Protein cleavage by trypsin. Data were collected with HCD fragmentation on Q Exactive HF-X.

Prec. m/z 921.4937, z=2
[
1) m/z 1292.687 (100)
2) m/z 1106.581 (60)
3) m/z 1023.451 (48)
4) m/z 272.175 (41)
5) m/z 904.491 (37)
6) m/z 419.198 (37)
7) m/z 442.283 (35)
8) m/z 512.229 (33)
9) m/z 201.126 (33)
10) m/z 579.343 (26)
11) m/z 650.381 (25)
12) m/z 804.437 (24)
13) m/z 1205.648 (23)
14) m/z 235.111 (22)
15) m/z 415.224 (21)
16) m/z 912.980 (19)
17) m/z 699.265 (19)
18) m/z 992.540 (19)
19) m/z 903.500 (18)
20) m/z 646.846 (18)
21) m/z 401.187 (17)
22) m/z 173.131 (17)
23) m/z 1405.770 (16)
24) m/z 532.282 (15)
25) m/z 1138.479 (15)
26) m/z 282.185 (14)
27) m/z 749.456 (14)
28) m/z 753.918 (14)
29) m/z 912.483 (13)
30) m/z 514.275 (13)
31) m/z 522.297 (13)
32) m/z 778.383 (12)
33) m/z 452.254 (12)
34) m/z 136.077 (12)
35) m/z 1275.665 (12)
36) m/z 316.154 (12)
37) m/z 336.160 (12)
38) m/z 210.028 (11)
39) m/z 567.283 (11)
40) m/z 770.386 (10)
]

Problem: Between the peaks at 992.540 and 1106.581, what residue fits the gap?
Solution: gap=114.041; residue=asparagine (N); residue mass=114.043

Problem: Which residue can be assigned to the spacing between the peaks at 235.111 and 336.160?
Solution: That is a gap of 101.049, so it matches threonine (T) (residue mass 101.048).

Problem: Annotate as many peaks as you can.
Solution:
y2	272.175
y4	442.283
y5	579.343
y6	650.381
y7	749.456
y9	992.540
y10	1106.581
y11	1205.648
y12	1292.687
y12++	646.846
y13	1405.770
y14++	753.918
y15++	804.437
b2	235.111
b3	336.160
y12-NH3	1275.665
b4-H2O	419.198
b5-H2O	532.282
prec-H2O++	912.483
prec-NH3++	912.980
internal IS-CO	173.131
internal IS	201.126
immonium Y	136.077

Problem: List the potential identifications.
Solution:
1) YATTISVNNEVAHGLPR 99%

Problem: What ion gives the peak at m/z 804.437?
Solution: m/z 804.437 is labelled y15++, which refers to the last 15 residues (TTISVNNEVAHGLPR), charge 2+.

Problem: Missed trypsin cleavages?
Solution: There are none.

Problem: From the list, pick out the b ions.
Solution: b2 and b3.

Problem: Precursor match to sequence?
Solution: Calculated m/z: 921.4789; error: +16.1 ppm.